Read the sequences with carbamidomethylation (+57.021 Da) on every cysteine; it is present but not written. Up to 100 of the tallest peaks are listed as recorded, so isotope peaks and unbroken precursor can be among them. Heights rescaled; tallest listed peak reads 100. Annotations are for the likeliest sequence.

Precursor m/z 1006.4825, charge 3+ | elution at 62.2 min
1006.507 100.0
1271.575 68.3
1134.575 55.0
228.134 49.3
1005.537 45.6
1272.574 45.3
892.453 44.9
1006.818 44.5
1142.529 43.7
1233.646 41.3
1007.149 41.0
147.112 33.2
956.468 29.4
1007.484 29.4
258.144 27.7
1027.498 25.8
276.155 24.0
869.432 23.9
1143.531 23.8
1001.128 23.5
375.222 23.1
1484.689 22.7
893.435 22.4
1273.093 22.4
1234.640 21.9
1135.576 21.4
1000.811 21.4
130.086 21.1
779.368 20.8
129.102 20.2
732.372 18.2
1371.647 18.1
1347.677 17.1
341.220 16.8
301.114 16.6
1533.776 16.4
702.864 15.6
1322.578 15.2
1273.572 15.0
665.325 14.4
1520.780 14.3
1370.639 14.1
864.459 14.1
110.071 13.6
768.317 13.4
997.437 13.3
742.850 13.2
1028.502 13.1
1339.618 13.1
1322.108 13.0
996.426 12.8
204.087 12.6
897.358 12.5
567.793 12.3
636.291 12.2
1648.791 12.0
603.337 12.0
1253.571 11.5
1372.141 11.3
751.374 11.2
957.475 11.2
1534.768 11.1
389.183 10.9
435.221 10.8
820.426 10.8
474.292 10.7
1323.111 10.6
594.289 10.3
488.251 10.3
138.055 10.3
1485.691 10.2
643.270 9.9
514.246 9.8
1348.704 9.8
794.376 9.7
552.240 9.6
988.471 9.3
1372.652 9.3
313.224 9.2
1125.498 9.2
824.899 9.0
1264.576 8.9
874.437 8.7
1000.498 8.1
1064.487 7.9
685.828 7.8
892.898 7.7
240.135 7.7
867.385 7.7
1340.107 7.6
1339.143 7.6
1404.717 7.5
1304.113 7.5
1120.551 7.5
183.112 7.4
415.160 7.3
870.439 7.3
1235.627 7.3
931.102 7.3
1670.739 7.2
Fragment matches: y1 = 147.112; y2 = 276.155; y3 = 375.222; y4 = 474.292; y5 = 603.337; y6 = 732.372; y7 = 869.432; y7^2 = 435.221; y8 = 956.468; y9 = 1027.498; y10 = 1142.529; y11 = 1271.575; y11^2 = 636.291; y12 = 1370.639; y12^2 = 685.828; y13 = 1484.689; y13^2 = 742.850; y15 = 1670.739; y16^2 = 892.898; b3 = 228.134; b4 = 341.220; b8 = 779.368; b9 = 892.453; b11 = 1134.575; b11^2 = 567.793; b12 = 1233.646; b13 = 1347.677; b14 = 1404.717; b14^2 = 702.864; b25^2 = 1322.108; b26^2 = 1371.647; y1-H2O = 129.102; y1-NH3 = 130.086; y2-H2O = 258.144; y10-NH3 = 1125.498; y11-H2O = 1253.571; b9-H2O = 874.437; a4 = 313.224; a8 = 751.374; a9 = 864.459; p-NH3^3 = 1000.811; internal NGE = 301.114; internal NGEN = 415.160; immonium H = 110.071; y7 isotope = 870.439; y8 isotope = 957.475; y9 isotope = 1028.502; b11 isotope = 1135.576; y10 isotope = 1143.531; b12 isotope = 1234.640; y11 isotope = 1272.574; y11 2nd isotope = 1273.572; b26^2 isotope = 1372.141; b26^2 2nd isotope = 1372.652; y13 isotope = 1485.691
First choice: AGVLADDHLIEVNGENVEDASHEEVVEK
Confidence: 99%
Modifications: none | Monoisotopic mass: 3016.4262 Da | Precursor error: -0.2 ppm | Matched intensity: 61% | Backbone bonds with an ion: 21 of 27 | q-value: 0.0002 | Precursor neutral mass: 3016.426 Da

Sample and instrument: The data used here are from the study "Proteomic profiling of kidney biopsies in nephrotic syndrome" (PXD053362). The material is from Homo sapiens. Experimental condition: material: laser-microdissected kidney biopsy tissue (FFPE); clinical group: idiopathic nephrotic syndrome. Protease used: trypsin. For these measurements the instrument was Orbitrap Exploris 480 and fragmentation was done by HCD.